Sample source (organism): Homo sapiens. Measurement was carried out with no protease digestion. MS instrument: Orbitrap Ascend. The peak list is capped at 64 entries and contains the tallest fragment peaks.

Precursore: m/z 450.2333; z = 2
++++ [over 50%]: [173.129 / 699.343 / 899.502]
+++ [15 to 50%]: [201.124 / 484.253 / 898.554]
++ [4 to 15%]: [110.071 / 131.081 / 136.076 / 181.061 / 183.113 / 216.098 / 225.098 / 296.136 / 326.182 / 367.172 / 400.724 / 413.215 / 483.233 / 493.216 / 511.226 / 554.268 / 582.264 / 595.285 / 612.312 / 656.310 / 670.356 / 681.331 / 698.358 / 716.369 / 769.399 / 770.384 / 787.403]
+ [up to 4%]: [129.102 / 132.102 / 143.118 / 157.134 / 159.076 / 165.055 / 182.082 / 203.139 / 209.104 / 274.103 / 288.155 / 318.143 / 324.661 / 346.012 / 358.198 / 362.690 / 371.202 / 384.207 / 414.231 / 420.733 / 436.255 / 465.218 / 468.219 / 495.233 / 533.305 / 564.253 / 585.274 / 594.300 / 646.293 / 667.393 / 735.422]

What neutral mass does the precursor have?
898.452 Da, where the mass equals 2 times (m/z − 1.00728).

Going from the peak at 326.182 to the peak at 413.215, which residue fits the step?
Subtraction gives 87.033, which matches the residue mass of serine (S) (87.032).

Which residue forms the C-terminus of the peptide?
Valine, i.e. V.

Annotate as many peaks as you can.
mz,ion
173.13,a2+
699.34,y7+
484.25,y5+
201.12,b2+
326.18,y3+
413.22,y4+
296.14,int ASH
681.33,y7-H2O+
110.07,immonium H
183.11,b2-H2O+
595.29,y6-NH3+
216.10,int SQ
612.31,y6+
225.10,int SH
131.08,int AS-CO
367.17,int ASHA
209.10,int HA
594.30,y6-H2O+
288.16,b3+
159.08,int AS

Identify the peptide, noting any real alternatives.
SLSQASHAV 99%

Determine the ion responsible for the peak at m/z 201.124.
The peak at m/z 201.124 comes from b2+, that is, the first 2 residues (SL), charge 1+.

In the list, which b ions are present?
b2 and b3.

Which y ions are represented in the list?
y3, y4, y5, y6 and y7.

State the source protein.
E3 ubiquitin-protein ligase TRIM56 (TRIM56, Q9BRZ2), residues 586 to 594.